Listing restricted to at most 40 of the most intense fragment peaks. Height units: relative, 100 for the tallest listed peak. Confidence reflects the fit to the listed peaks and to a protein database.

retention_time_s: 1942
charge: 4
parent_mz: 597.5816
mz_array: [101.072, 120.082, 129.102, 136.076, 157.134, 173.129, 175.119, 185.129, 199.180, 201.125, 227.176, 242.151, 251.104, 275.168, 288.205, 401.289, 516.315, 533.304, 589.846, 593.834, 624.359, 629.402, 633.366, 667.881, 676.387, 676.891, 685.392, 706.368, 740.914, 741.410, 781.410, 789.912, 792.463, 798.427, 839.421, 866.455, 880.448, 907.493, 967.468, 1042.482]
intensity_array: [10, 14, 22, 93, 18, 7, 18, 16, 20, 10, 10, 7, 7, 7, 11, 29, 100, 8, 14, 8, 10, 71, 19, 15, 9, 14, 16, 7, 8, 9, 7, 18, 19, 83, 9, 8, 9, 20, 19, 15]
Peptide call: ALLQKPREEISSQDYLDLLR, 0.99
Precursor mass error: +4.9 ppm | Backbone bonds with an ion: 12 of 19 | Protein match: Quinate 5-dehydrogenase (SAMN02745219_02477, A0A1M6J0P5) | Location: 272-291 | Measured neutral mass: 2386.297 Da | Order taken from the database: A1-L2, L3-E9
What each peak is: y1 at 175.119; y2 at 288.205; y3 at 401.289; y4 at 516.315; y5 at 629.402; y6 at 792.463; y7 at 907.493; b2 at 185.129; b9 2+ at 533.304; b10 2+ at 589.846; b11 2+ at 633.366; b12 2+ at 676.891; b13 2+ at 740.914; b14 2+ at 798.427; b11-H2O 2+ at 624.359; b12-H2O 2+ at 667.881; b14-NH3 2+ at 789.912; a2 at 157.134; internal IS-CO at 173.129; internal LL-CO at 199.180; internal IS at 201.125; internal LL at 227.176; internal LQ at 242.151; imm Q at 101.072; imm Y at 136.076; b13 2+ 13C at 741.410

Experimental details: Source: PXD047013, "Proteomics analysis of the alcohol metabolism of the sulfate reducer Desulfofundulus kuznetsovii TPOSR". Organism(s): Desulfofundulus sp. TPOSR. Experimental condition: strain: TPOSR (DSM 110707); genome: GCF_011393055.1; material: cells; treatment: lactate (20 mM) as electron donor; time: mid-exponential phase. The peptides come from proteins digested with trypsin. Measured on Orbitrap Exploris 480 (HCD).